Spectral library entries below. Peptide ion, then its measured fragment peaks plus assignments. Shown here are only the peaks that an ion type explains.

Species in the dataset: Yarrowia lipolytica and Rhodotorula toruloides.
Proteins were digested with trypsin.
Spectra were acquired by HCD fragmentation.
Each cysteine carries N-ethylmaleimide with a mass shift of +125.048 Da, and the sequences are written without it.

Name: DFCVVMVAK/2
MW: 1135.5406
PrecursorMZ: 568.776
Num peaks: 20
120.080 14 imm(F)
129.101 3 y1-18
147.112 6 y1
218.149 11 y2
235.106 100 a2
263.101 17 b2
300.136 12 internal CV-28
317.217 9 y3
328.131 7 internal CV
330.183 5 internal VVM
427.200 8 internal CVV
437.728 9 y7^2
448.257 13 y4
463.164 5 a3
491.158 11 b3
547.326 32 y5
558.240 6 internal CVVM
590.228 3 b4
646.394 41 y6
874.451 73 y7
Estimated confidence: confident, 99%

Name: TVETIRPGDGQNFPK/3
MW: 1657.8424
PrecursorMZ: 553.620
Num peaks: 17
120.080 7 imm(F)
129.101 4 y1-18
147.112 3 y1
173.127 68 a2
201.122 16 b2
226.154 3 y2-18
244.164 18 y2
500.279 3 internal ETIR
544.298 7 b5
558.285 3 y10^2
614.824 8 y11^2
665.348 23 y12^2
690.355 7 y6
720.864 17 y13-18^2
729.869 100 y13^2
779.408 4 y14^2
959.465 4 y9
Estimated confidence: confident, 99%

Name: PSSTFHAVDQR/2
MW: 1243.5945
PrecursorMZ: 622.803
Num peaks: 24
110.070 10 imm(H)
157.096 8 a2
175.117 9 y1
181.106 6 internal HA-28
185.090 6 b2
209.102 16 internal HA
303.176 100 y2
355.162 7 b4-18
423.194 5 internal HAVD
502.225 5 b5-18
517.269 13 y4
530.762 16 y9^2
574.278 18 y10^2
588.306 26 y5
613.797 21 precursor-18^2
657.294 11 b6
725.366 42 y6
728.333 11 b7
827.399 8 b8
872.431 18 y7
942.428 52 b9
973.470 12 y8
1060.514 10 y9
1147.550 13 y10
Estimated confidence: confident, 99%

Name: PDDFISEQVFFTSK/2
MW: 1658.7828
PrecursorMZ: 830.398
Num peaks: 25
120.080 10 imm(F)
147.112 7 y1
185.092 5 a2
213.087 13 b2
234.143 9 y2
328.114 45 b3
335.192 16 y3
447.187 28 a4
475.182 41 b4
482.262 14 y4
560.271 19 a5
588.266 21 b5
629.328 23 y5
675.306 6 b6
728.400 8 y6
821.392 11 precursor-18^2
856.456 10 y7
985.491 10 y8
1031.459 6 b9
1054.519 6 y9-18
1072.530 100 y9
1185.611 35 y10
1332.696 11 y11
1447.708 17 y12
1562.742 16 y13
Estimated confidence: confident, 99%

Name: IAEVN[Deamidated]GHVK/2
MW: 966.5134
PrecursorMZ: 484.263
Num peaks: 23
110.071 3 imm(H)
129.101 3 y1-18
130.085 3 y1-17
147.111 6 y1
157.132 47 a2
173.091 3 internal AE-28
185.127 51 b2
201.086 6 internal AE
246.180 5 y2
310.114 2 internal N[Deamidated]GH
314.170 15 b3
383.197 21 y7-18^2
392.205 4 y7^2
427.721 14 y8^2
440.260 16 y4
475.259 3 precursor-18^2
555.287 27 y5
654.356 40 y6
722.338 3 b7
765.387 15 y7-18
783.397 100 y7
836.421 4 y8-18
854.434 88 y8
Estimated confidence: confident, 99%